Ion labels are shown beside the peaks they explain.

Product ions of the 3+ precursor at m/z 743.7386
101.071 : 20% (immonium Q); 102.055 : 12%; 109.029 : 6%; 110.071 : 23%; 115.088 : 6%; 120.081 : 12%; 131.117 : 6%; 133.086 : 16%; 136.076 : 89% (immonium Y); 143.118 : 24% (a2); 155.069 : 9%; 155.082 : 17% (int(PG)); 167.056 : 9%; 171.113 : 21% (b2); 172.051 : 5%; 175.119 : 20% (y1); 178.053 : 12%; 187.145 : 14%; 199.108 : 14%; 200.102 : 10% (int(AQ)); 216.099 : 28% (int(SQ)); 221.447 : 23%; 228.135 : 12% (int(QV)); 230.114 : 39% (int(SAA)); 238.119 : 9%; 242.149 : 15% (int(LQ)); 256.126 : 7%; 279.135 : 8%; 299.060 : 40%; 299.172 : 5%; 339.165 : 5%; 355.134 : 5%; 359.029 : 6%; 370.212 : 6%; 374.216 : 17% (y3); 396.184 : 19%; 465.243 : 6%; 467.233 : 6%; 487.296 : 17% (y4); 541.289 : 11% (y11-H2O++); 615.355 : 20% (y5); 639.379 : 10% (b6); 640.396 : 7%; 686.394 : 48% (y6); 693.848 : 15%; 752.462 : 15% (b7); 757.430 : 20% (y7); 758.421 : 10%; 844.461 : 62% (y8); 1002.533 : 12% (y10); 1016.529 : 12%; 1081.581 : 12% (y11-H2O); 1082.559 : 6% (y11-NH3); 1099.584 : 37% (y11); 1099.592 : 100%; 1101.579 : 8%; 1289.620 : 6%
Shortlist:
1) GILQQVISQYPGTSAAQLAQR (99%)
PTMs: none; Chemical formula: C97H161N29O31; Error: +1.2 ppm; Share of listed intensity explained: 57%; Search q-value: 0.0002

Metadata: The protease used was trypsin. MS instrument: Orbitrap Fusion. Peaks come from MaxQuant's processed lists, in which most multiply charged fragments are given as 1+.